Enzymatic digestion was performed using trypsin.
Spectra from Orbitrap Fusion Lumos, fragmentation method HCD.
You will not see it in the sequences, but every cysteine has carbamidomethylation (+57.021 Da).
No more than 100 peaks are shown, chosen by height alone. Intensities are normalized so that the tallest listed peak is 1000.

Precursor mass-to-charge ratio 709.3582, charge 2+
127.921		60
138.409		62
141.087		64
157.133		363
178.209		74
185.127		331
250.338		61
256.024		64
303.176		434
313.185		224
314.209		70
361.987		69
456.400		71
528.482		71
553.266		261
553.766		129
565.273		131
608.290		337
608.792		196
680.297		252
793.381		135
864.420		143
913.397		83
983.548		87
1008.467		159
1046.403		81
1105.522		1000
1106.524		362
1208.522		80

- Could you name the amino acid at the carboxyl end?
  Arginine, written R.

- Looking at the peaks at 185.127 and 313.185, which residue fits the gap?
  Gap: 128.058 | Match: glutamine (Q) | Residue mass: 128.059

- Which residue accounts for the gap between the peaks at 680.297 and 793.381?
  The gap amounts to 113.084; the matching residue is leucine or isoleucine (L/I) at residue mass 113.084.

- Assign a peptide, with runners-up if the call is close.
  1. ALQPGSALDFDQR (prob. 99%)

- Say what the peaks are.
  157.133,a2
185.127,b2
303.176,y2
313.185,b3
553.266,y10^2+
553.766,y10^2+ M+1
565.273,y4
608.290,y11-H2O^2+
608.792,y11-H2O^2+ M+1
680.297,y5
793.381,y6
864.420,y7
1008.467,y9
1105.522,y10
1106.524,y10 M+1

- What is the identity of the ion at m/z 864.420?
  That peak, m/z 864.420, is y7: the last 7 residues (ALDFDQR), charge 1+.